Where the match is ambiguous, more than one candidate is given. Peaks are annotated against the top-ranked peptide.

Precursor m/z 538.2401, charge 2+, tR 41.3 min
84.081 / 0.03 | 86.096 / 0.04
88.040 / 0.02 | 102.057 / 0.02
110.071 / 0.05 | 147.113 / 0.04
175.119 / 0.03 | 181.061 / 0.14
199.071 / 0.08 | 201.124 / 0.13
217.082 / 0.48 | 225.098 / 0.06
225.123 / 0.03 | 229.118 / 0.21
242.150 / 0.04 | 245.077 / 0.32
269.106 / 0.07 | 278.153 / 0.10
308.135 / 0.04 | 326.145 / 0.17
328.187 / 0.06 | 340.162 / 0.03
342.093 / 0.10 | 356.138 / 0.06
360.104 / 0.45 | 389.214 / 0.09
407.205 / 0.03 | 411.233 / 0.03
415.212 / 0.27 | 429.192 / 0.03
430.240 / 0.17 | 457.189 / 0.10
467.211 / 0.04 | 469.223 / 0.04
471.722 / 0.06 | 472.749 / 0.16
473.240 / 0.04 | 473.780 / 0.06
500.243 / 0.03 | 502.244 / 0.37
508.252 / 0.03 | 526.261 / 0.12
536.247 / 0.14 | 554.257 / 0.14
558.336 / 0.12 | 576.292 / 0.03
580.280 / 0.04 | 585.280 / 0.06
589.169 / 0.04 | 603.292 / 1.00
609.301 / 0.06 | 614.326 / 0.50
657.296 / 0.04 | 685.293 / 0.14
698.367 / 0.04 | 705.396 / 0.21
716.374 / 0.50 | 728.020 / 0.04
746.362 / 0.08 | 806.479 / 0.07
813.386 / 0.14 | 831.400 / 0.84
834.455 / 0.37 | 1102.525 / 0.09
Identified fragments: 147.113 y1 +K | 278.153 y2 +M | 415.212 y3 +H | 502.244 y4 +S | 603.292 y5 +T | 716.374 y6 +L | 831.400 y7 +D | 245.077 b2 +DE | 360.104 b3 +D | 585.280 y5-H2O | 698.367 y6-H2O | 813.386 y7-H2O | 471.722 y8-H2O++ | 342.093 b3-H2O | 88.040 a1 | 217.082 a2 | 201.124 int DL-CO | 225.098 int SH | 229.118 int DL | 269.106 int HM | 308.135 int TSH-H2O | 326.145 int TSH | 356.138 int SHM | 457.189 int TSHM | 84.081 immonium K-NH3 | 86.096 immonium L/I | 110.071 immonium H
Possible peptides:
1. DEDLTSHMK | very strong
Mods: none | Monoisotopic mass: 1074.4652 Da | Precursor error: +0.4 ppm | Intensity explained: 63% | Cleavages seen: 7 of 8 | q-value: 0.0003 | Taxon: Mus musculus | Peptide ends: one end was not made by the enzyme | Stretches of unproven order: D1-E2

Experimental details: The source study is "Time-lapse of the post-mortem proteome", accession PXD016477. The sample was sourced from Mus musculus. Sample conditions: strain: CBB6F1; material: mandible (dentary); genotype: wild type; treatment: post-mortem at 21 °C; time: 24 h post-mortem. Proteolysis: trypsin. Note that the instrument was Q Exactive.